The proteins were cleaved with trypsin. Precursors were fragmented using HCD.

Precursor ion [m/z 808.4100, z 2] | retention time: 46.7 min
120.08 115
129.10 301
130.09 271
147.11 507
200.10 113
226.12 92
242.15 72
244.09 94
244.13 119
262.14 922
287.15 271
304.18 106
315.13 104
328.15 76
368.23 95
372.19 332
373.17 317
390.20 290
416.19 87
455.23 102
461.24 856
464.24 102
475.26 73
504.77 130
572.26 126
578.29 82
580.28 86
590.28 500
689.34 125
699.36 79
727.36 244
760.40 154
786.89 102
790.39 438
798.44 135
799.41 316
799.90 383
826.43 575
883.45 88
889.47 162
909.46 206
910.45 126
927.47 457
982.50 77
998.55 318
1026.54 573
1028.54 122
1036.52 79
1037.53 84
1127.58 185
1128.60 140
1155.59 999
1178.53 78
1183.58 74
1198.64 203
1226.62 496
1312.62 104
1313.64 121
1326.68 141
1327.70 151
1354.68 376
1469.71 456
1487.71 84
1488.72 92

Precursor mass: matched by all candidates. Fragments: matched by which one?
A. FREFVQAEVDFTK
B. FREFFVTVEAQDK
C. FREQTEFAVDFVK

Selected: B, FREFFVTVEAQDK.

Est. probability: 0.99
Interpreted peaks: 1155.59 is b(9) | 262.14 is y(2) | 461.24 is y(4) | 826.43 is b(6) | 1026.54 is b(8) | 147.11 is y(1) | 590.28 is y(5) | 1226.62 is b(10) | 927.47 is b(7) | 1469.71 is b(12) | 790.39 is y(7) | 799.90 is prec-NH3^2+ | 1354.68 is b(11) | 372.19 is y(3)-H2O | 998.55 is a(8) | 373.17 is y(3)-NH3 | 799.41 is prec-H2O^2+ | 129.10 is y(1)-H2O | 390.20 is y(3) | 287.15 is b(2)-NH3 | 130.09 is y(1)-NH3 | 727.36 is b(5) | 909.46 is b(7)-H2O | 1127.58 is a(9) | 889.47 is y(8) | 1326.68 is a(11) | 504.77 is b(8)-H2O^2+ | 572.26 is y(5)-H2O | 910.45 is b(7)-NH3 | 689.34 is y(6) | 1313.64 is y(11) 13C | 244.13 is y(2)-H2O | 120.08 is Imm-F | 200.10 is int(AQ) | 304.18 is b(2) | 1312.62 is y(11) | 315.13 is int(AQD) | 464.24 is b(7)^2+ | 455.23 is b(7)-H2O^2+ | 244.09 is int(QD) | 416.19 is b(3)-NH3 | 580.28 is b(4) | 1037.53 is y(9) 13C | 578.29 is b(9)^2+ | 699.36 is a(5) | 1036.52 is y(9) | 1183.58 is y(10)